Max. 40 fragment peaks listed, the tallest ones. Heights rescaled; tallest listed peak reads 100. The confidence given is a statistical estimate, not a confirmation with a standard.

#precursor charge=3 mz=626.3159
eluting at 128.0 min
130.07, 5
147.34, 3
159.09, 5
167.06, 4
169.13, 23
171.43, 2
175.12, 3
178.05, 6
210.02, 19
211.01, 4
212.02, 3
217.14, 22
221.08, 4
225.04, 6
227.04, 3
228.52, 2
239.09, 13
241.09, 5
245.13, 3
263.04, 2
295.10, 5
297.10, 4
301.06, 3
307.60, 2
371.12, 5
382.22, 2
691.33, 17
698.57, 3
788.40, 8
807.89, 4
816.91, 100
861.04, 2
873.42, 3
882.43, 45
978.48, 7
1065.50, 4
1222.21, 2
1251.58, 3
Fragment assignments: 159.09 imm W | 175.12 y1 | 217.14 a2 | 245.13 b2 | 382.22 internal GPAR | 691.33 y5 | 788.40 y13²⁺ | 807.89 y14-H2O²⁺ | 816.91 y14²⁺ | 873.42 y15-H2O²⁺ | 882.43 y15²⁺ | 978.48 y8 | 1065.50 y9 | 1251.58 y10
Potential peptides: {"IMGPARWSSSIGC[Carbamidomethyl]IWR": "very strong"}
Theoretical neutral mass: 1875.9236 Da
Precursor neutral mass: 1875.926 Da
Residues whose order the peaks leave open: P4-R6, S9-I11, G12-W15

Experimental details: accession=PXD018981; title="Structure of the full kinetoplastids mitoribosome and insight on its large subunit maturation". Species listed for the study: Leishmania tarentolae and Trypanosoma cruzi cruzi. The proteins were cleaved with trypsin. The instrument was Q Exactive.